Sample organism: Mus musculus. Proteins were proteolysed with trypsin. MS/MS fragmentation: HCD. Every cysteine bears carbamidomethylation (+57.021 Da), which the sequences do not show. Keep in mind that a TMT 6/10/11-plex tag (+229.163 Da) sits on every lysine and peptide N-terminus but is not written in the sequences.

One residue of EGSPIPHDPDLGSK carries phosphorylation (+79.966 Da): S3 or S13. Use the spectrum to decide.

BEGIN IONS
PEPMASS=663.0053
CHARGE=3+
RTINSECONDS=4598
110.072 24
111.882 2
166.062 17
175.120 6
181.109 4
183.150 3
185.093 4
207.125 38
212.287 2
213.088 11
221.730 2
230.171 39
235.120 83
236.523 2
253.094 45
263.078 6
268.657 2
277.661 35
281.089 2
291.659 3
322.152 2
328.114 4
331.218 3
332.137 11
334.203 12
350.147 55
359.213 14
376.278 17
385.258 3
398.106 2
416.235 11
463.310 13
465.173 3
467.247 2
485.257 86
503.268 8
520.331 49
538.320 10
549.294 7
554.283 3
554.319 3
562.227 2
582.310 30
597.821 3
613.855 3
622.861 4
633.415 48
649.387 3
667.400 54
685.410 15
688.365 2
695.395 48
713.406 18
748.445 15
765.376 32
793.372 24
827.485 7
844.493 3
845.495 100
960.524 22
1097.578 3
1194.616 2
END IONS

Looking at y3 at 520.331, y4 at 633.415 and y6 at 845.495, the match is with S3, not with S13. With the modification at S3, the peptide reads EGS(+79.97)PIPHDPDLGSK.

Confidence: 99%
Peak labels: y1 at 376.278, y2 at 463.310, y3 at 520.331, y4 at 633.415, y5 at 748.445, y6 at 845.495, y7 at 960.524, y8 at 1097.578, y8^2 at 549.294, y9^2 at 597.821, b1 at 359.213, b2 at 416.235, b5 at 793.372, y6-H2O at 827.485, b3-H3PO4 at 485.257, b4-H3PO4 at 582.310, b5-H3PO4 at 695.395, a1 at 331.218, a5 at 765.376, DP-CO internal at 185.093, PH-CO internal at 207.125, DP internal at 213.088, PH internal at 235.120, HD internal at 253.094, DPD internal at 328.114, PHD internal at 350.147, HDPD internal at 465.173, PHDPD internal at 562.227, Imm-H at 110.072, cleaved tag at 230.171